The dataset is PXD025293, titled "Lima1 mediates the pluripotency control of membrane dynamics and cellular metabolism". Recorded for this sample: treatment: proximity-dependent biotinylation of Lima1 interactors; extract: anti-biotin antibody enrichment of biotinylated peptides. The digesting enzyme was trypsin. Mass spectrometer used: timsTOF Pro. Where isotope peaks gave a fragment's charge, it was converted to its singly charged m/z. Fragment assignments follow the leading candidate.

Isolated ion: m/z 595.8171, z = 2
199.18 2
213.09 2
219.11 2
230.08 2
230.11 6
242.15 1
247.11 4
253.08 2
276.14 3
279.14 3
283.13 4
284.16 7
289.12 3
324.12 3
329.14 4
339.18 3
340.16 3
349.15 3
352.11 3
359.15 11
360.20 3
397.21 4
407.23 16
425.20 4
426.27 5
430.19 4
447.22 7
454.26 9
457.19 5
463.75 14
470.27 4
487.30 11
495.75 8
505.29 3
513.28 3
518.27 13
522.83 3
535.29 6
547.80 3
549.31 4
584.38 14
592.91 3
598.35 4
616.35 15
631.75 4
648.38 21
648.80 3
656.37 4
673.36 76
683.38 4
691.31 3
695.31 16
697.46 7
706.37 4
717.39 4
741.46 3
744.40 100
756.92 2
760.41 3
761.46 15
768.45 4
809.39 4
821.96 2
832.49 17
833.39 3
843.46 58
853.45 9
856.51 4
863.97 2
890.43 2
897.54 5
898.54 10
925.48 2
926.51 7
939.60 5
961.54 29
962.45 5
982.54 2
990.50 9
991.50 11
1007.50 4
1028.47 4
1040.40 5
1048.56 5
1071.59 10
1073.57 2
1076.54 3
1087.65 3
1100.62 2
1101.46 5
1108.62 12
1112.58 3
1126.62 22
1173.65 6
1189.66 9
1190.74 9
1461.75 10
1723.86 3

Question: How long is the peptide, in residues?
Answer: Residue count: 12.

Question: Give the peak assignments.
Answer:
  744.40 y8
  673.36 y7
  843.46 y9
  616.35 y6
  463.75 y10-CH4SO(2+)
  518.27 b5
  991.50 y10+i
  487.30 y5
  990.50 y10
  454.26 b5-CH4SO
  495.75 y10(2+)
  284.16 b3-CH4SO
  447.22 b4
  926.51 y10-CH4SO
  470.27 y5-NH3
  242.15 internal LGA

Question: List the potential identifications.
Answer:
1. SIM(+15.99)VAGELGAAR (confidence 98%)

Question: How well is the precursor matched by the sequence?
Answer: With a calculated m/z of 595.8135, the error comes to +6.0 ppm.

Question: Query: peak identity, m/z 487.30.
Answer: What appears at m/z 487.30 is y5, namely the last 5 residues (LGAAR), charge 1+.

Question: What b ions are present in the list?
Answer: b4 and b5.